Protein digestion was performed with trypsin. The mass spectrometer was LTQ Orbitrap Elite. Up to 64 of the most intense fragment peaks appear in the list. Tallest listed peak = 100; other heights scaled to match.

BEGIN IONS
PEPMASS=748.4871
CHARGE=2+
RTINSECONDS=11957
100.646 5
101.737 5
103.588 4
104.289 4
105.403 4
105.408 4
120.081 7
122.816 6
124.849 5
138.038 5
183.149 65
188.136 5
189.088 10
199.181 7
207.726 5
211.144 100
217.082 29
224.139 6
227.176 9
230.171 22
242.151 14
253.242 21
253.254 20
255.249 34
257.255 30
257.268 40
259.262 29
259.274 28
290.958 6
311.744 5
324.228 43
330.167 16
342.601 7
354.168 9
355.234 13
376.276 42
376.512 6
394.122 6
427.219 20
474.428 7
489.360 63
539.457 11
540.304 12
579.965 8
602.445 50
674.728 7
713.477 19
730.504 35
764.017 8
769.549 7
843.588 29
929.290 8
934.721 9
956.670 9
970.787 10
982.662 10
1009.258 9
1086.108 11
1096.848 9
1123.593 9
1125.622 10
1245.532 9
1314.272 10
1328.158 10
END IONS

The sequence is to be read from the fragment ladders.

Precursor (2+) at m/z 748.4871: neutral mass 1494.960 Da.

y ions in order from the C-terminus, measured from water plus a proton (19.018):
y1 376.276: +357.258 = K(+229.16)
y2 489.360: +113.084 = L/I
y3 602.445: +113.085 = L/I
y4 730.504: +128.059 = Q
y5 843.588: +113.084 = L/I
y6 956.670: +113.082 = L/I
From the end of the y ladder to the whole peptide (MH+): 539.30 = an open gap

The b series is read from the N-terminus and starts from a proton (1.007):
b2 217.082: +216.075 = maybe D + T, or E + S; order not shown
b3 330.167: +113.085 = L/I
b4 427.219: +97.052 = P
b5 540.304: +113.085 = L/I

The steps fix [gap 216.075]LPLLLQLLK(+229.16), where a mass stands for residues that they leave open. L is written for L/I.

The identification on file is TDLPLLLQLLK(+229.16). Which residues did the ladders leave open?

Gap 216.075 -> TD (216.075)
Peptide mass: 1494.959 Da (calculated).

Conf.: confident
Peak assignments: y1 376.28 | y2 489.36 | y3 602.45 | y4 730.50 | y5 843.59 | y6 956.67 | b2 217.08 | b3 330.17 | b4 427.22 | b5 540.30 | y4-17 713.48 | a2 189.09 | LPL internal 324.23 | LLQ internal 355.23 | tag ion 230.17